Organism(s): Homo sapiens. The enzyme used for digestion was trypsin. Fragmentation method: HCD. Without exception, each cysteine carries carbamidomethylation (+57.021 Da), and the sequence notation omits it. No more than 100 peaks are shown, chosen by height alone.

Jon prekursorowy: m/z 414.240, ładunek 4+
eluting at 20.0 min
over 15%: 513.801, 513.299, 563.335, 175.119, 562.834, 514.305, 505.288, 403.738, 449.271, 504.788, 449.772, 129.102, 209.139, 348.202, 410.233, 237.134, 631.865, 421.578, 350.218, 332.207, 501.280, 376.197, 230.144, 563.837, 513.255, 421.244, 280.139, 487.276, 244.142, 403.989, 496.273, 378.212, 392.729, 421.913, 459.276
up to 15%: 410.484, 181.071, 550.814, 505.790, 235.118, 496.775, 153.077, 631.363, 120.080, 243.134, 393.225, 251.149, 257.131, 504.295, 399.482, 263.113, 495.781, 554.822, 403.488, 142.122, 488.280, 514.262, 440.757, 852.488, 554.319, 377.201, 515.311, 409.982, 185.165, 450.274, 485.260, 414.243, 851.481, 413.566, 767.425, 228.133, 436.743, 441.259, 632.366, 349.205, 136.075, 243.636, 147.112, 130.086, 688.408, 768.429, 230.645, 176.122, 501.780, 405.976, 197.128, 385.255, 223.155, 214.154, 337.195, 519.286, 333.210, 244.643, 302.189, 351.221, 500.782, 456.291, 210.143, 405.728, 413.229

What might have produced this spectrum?
[+43.0058]-HVLHVQLNRPNKR (confidence 99%)

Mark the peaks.
513.801 y(8) 2+ isotope, 513.299 y(8) 2+, 563.335 y(9) 2+ isotope, 175.119 y(1), 562.834 y(9) 2+, 514.305 y(8) 2+ 2nd isotope, 505.288 y(8)-NH3 2+ isotope, 449.271 y(7) 2+, 504.788 y(8)-NH3 2+, 449.772 y(7) 2+ isotope, 421.578 y(10) 3+ isotope, 350.218 internal VLH, 563.837 y(9) 2+ 2nd isotope, 421.244 y(10) 3+, 280.139 b(2), 392.729 y(6) 2+, 421.913 y(10) 3+ 2nd isotope, 181.071 b(1), 505.790 y(8)-NH3 2+ 2nd isotope, 153.077 a(1), 631.363 y(10) 2+, 393.225 b(3), 554.822 y(9)-NH3 2+ isotope, 440.757 y(7)-NH3 2+, 852.488 b(7)-H2O, 554.319 y(9)-NH3 2+, 409.982 prec-NH3 4+, 450.274 y(7) 2+ 2nd isotope, 767.425 y(6)-NH3, 441.259 y(7)-NH3 2+ isotope, 768.429 y(6)-NH3 isotope, 176.122 y(1) isotope, 351.221 internal VLH isotope

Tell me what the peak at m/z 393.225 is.
At m/z 393.225: b(3), corresponding to the first 3 residues (HVL), charge 1+.

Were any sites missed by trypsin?
Yes: after K12 (1 in all).